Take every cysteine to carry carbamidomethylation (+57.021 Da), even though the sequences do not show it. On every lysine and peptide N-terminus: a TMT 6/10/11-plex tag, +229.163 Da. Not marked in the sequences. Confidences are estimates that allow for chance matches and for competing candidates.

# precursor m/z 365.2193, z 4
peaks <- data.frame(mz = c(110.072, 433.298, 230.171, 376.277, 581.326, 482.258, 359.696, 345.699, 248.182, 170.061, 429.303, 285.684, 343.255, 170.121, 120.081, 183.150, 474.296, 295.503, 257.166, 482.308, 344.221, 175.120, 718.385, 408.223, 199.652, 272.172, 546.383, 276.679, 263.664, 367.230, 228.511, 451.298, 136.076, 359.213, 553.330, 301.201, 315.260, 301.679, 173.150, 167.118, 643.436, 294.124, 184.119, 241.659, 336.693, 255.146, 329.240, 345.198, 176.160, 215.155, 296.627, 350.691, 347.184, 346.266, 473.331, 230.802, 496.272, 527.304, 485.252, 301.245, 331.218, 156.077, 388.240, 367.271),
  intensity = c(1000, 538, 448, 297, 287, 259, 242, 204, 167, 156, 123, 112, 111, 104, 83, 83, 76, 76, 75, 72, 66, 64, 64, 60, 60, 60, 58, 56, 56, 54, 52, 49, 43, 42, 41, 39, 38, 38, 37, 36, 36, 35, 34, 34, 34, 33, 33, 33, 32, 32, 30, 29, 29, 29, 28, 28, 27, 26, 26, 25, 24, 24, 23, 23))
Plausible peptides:
1. HDVHPPLGK (firm)
Error: -5.2 ppm
Explained intensity: 55%
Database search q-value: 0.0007
Measured neutral mass: 1456.848 Da
Specificity: one end was not made by the enzyme
Peaks accounted for: 376.277 = y1, 433.298 = y2, 546.383 = y3, 643.436 = y4, 367.230 = b1, 184.119 = b1(2+), 482.258 = b2, 581.326 = b3, 718.385 = b4, 359.696 = b4(2+), 408.223 = b5(2+), 350.691 = b4-18(2+), 553.330 = a3, 110.072 = immonium H, 230.171 = cleaved tag

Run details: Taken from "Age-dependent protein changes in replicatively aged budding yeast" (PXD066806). The biological source of the sample is Saccharomyces cerevisiae. The study asks which nuclear proteins change in abundance in the earliest stages of replicative aging in budding yeast. Nuclei from young daughter cells (about 0-2 generations) and moderately aged mother cells (about 6-7 generations) from mini-chemostat aging devices were compared by TMT proteomics, with 5 biological replicates per group multiplexed together. Recorded for this sample: strain: BY4743 (diploid); material: isolated nuclei. Digestion protease: trypsin. MS instrument: Q Exactive.